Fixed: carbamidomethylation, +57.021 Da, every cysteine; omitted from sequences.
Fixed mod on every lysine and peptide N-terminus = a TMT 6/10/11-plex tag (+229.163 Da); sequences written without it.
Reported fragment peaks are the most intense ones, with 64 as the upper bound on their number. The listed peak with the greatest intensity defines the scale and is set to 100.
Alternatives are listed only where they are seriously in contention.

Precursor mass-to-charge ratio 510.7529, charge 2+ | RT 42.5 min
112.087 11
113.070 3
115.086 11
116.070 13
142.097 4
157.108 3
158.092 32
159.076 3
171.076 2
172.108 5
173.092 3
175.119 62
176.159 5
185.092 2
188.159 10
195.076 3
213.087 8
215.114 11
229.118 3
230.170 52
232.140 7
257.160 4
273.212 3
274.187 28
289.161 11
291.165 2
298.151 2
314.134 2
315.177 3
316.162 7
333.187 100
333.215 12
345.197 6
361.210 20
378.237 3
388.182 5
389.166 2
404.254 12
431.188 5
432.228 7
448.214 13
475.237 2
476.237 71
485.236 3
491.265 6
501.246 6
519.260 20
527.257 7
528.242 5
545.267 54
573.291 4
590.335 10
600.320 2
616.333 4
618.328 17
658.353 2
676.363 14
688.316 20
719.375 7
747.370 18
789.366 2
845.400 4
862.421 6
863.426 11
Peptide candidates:
#1 MDPN(+0.98)TGR: 0.99
Mods: deamidation on N4 | Chemical formula: C38[13C]4H70N11[15N]O15S | Calculated mass: 1019.4909 Da | Precursor mass error: +0.4 ppm | Bond coverage: 6 of 6 | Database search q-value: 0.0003 | Protein's organism: Homo sapiens | Order not fixed by the main ion series: none
Labelled peaks:
112.087 11 immonium R-NH3
113.070 3 n/a
115.086 11 n/a
116.070 13 n/a
142.097 4 n/a
157.108 3 y1-H2O
158.092 32 y1-NH3
159.076 3 TG internal
171.076 2 n/a
172.108 5 n/a
173.092 3 n/a
175.119 62 y1
176.159 5 n/a
185.092 2 DP-CO internal
188.159 10 n/a
195.076 3 n/a
213.087 8 DP internal
215.114 11 y2-NH3
229.118 3 n/a
230.170 52 intact tag
232.140 7 y2
257.160 4 n/a
273.212 3 n/a
274.187 28 n/a
289.161 11 n/a
291.165 2 n/a
298.151 2 n/a
314.134 2 PN(+0.98)T internal
315.177 3 y3-H2O
316.162 7 y3-NH3
333.187 100 y3
333.215 12 a1
345.197 6 n/a
361.210 20 b1
378.237 3 n/a
388.182 5 n/a
389.166 2 n/a
404.254 12 n/a
431.188 5 y4-NH3
432.228 7 n/a
448.214 13 y4
475.237 2 n/a
476.237 71 b2
485.236 3 n/a
491.265 6 n/a
501.246 6 n/a
519.260 20 n/a
527.257 7 y5-H2O
528.242 5 y5-NH3
545.267 54 y5
573.291 4 b3
590.335 10 n/a
600.320 2 n/a
616.333 4 n/a
618.328 17 n/a
658.353 2 n/a
676.363 14 n/a
688.316 20 b4
719.375 7 n/a
747.370 18 n/a
789.366 2 b5
845.400 4 n/a
862.421 6 n/a
863.426 11 n/a

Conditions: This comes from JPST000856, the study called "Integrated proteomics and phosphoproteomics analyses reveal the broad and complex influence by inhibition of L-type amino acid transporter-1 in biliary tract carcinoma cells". Sampled organism(s): Homo sapiens. The sample: strain: KKU-213; material: biliary tract cancer cells; extract: whole proteome. Proteolysis was carried out with trypsin. Instrument = Q Exactive.